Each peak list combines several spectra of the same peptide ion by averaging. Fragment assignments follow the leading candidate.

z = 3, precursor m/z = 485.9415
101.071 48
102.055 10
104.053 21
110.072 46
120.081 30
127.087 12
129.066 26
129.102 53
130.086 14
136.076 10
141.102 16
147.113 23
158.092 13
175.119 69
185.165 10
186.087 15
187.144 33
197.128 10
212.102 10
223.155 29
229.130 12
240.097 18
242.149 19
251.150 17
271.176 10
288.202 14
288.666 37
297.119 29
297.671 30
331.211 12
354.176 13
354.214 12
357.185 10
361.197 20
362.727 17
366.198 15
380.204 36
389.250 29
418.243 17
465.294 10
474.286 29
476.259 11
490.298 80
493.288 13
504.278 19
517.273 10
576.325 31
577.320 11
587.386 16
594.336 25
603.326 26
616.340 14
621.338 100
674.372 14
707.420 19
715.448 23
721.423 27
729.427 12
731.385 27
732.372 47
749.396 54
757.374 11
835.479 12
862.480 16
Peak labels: 175.119 is y1 +R | 288.202 is y2 +L | 389.250 is y3 +T | 490.298 is y4 +T | 621.338 is y5 +M | 749.396 is y6 +Q | 862.480 is y7 +L | 380.204 is b3 +[Carbamidomethyl]-KGH | 493.288 is b4 +L | 594.336 is b5 +T | 297.671 is b5++ | 707.420 is b6 +L | 354.214 is b6++ | 835.479 is b7 +Q | 418.243 is b7++ | 158.092 is y1-NH3 | 271.176 is y2-NH3 | 603.326 is y5-H2O | 731.385 is y6-H2O | 732.372 is y6-NH3 | 366.198 is y6-H2O++ | 476.259 is b4-NH3 | 576.325 is b5-H2O | 288.666 is b5-H2O++ | 465.294 is a4 | 223.155 is int. HL-CO | 242.149 is int. LQ | 251.150 is int. HL | 101.071 is immonium Q | 104.053 is immonium M | 110.072 is immonium H | 577.320 is b5-H2O iso1
Best candidate: [Carbamidomethyl]-KGHLTLQMTTLR
Reliability: 0.50
Alternative assignments: KGH[Carbamidomethyl]LTLQMTTLR, probability 0.50
Same sequence; the site is what is uncertain.
Taxon: Escherichia coli

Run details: Taxon: Escherichia coli. Fragment ions were generated by HCD.